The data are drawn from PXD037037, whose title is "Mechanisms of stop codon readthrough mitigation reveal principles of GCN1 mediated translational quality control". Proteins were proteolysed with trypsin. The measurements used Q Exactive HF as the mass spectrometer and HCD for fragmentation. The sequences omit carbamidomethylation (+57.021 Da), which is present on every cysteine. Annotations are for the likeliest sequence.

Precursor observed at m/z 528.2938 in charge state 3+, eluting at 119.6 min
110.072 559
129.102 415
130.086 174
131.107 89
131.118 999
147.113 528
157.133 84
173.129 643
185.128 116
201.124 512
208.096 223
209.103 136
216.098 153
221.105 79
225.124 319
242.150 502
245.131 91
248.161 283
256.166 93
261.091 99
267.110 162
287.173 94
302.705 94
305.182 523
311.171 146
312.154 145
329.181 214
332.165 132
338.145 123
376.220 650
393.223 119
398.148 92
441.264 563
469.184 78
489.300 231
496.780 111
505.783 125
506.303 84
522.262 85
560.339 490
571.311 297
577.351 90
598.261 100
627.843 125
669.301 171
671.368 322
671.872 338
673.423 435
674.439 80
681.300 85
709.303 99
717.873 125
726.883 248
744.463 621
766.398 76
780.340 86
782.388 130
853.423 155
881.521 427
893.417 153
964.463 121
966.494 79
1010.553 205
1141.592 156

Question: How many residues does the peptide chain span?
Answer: It contains 15 residues.

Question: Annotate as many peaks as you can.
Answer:
147.113 → y1
248.161 → y2
305.182 → y3
376.220 → y4
489.300 → y5
560.339 → y6
673.423 → y7
744.463 → y8
881.521 → y9
441.264 → y9 2+
1010.553 → y10
505.783 → y10 2+
1141.592 → y11
571.311 → y11 2+
627.843 → y12 2+
671.368 → y13 2+
242.150 → b2
329.181 → b3
129.102 → y1-H2O
130.086 → y1-NH3
287.173 → y3-H2O
496.780 → y10-H2O 2+
726.883 → y14-NH3 2+
225.124 → b2-NH3
311.171 → b3-H2O
312.154 → b3-NH3
893.417 → b8-NH3
157.133 → internal-AL-CO
173.129 → internal-SL-CO
185.128 → internal-AL
201.124 → internal-SL
209.103 → internal-HA
216.098 → internal-QS
245.131 → internal-LM
256.166 → internal-ALA
261.091 → internal-ME
267.110 → internal-EH
332.165 → internal-SLM
338.145 → internal-EHA
393.223 → internal-HALA
398.148 → internal-MEH
469.184 → internal-MEHA
110.072 → imm(H)
671.872 → y13 2+ 13C

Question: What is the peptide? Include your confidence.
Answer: IQSLMEHALAIAGTK, probability 99%

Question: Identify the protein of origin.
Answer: Vitellogenin-1 (vit-1, P55155, Caenorhabditis elegans), residues 387 to 401 (shared; other genes: 1).

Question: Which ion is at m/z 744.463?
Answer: m/z 744.463 is y8: the last 8 residues (ALAIAGTK), charge 1+.

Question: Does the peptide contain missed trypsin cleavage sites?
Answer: No site was missed.